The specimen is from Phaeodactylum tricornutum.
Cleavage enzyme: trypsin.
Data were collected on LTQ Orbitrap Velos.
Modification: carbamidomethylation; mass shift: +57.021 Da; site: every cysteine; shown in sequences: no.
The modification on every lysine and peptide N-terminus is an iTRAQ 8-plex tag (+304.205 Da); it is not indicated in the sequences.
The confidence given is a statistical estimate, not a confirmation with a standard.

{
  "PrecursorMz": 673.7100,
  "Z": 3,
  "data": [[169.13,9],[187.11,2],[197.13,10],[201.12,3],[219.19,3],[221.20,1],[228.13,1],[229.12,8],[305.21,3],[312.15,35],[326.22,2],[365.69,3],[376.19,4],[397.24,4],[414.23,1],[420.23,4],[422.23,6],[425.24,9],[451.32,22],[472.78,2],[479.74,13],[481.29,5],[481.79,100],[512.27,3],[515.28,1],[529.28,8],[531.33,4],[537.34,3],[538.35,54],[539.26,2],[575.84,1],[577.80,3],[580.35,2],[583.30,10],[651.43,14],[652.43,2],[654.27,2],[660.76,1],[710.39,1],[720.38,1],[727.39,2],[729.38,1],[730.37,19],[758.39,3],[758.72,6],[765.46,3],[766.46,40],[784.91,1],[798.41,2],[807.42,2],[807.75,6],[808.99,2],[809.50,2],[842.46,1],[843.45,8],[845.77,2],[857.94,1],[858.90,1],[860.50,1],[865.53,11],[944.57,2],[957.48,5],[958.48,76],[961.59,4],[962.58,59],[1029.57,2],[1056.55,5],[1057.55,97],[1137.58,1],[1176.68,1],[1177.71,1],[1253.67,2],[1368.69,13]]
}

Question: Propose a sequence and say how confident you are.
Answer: DYFLDVPVDISK (high, 99%)

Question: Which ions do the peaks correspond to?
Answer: y6²⁺ = 481.79; b6 = 1057.55; b5 = 958.48; y6 = 962.58; y2 = 538.35; y4 = 766.46; int(DVP) = 312.15; y1 = 451.32; b3 = 730.37; y3 = 651.43; b9 = 1368.69; y5 = 865.53; int(VP) = 197.13; b2 = 583.30; int(VP-CO) = 169.13; int(LDVP) = 425.24; b4 = 843.45; int(LD) = 229.12; int(FLD) = 376.19; b1 = 420.23; y7²⁺ = 531.33; int(IS) = 201.12; tag ion = 305.21; int(PVDIS) = 512.27; y6-H2O²⁺ = 472.78; y6-H2O = 944.57; b8 = 1253.67; y3²⁺ = 326.22; y8 = 1176.68

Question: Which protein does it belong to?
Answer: Lon protease homolog, mitochondrial (PHATRDRAFT_18202, B7FSL4), residues 533 to 544.